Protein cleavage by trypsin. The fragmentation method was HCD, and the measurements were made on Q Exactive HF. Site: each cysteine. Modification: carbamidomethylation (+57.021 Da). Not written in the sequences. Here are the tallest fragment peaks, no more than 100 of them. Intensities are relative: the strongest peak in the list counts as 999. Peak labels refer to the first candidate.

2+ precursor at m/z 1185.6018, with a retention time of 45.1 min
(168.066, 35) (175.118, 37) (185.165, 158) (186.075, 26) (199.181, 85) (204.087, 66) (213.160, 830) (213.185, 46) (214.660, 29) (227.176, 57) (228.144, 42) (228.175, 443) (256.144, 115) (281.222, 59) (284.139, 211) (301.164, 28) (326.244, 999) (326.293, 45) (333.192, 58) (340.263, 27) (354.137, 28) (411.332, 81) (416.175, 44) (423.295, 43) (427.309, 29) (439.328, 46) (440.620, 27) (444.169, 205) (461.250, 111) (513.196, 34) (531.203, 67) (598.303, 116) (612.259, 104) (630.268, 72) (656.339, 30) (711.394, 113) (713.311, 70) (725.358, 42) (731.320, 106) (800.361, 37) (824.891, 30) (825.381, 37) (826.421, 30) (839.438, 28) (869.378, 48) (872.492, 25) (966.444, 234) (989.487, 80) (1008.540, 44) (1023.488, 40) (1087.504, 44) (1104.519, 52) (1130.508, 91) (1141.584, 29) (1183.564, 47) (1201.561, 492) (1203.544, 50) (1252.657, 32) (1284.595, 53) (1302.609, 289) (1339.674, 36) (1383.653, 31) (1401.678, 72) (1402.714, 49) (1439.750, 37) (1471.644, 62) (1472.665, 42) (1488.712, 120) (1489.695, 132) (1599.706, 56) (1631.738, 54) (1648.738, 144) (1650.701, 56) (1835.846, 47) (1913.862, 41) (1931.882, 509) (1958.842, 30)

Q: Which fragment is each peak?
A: 333.192 (y_2 +WK); 461.250 (y_4 +GA); 598.303 (y_5 +H); 711.394 (y_6 +L); 826.421 (y_7 +D); 989.487 (y_8 +Y); 1104.519 (y_9 +D); 1201.561 (y_10 +P); 1302.609 (y_11 +T); 1401.678 (y_12 +V); 1488.712 (y_13 +S); 1648.738 (y_14 +C); 1931.882 (y_16 +PW); 966.444 (y_16++); 213.160 (b_2 +VL); 326.244 (b_3 +L); 439.328 (b_4 +I); 1183.564 (y_10-H2O); 1284.595 (y_11-H2O); 1383.653 (y_12-H2O); 1913.862 (y_16-H2O); 185.165 (a_2); 411.332 (a_4); 199.181 (internal LL-CO); 227.176 (internal LL); 256.144 (internal PW-CO); 284.139 (internal PW); 444.169 (internal PWC); 531.203 (internal PWCS); 630.268 (internal PWCSV); 731.320 (internal PWCSVT)

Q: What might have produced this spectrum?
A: {"VLLIPWCSVTPDYDLHGAWK": 0.99}

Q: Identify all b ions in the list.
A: b2, b3 and b4.

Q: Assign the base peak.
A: The peak at m/z 326.244 is assigned to b_3, which represents the first 3 residues (VLL), charge 1+.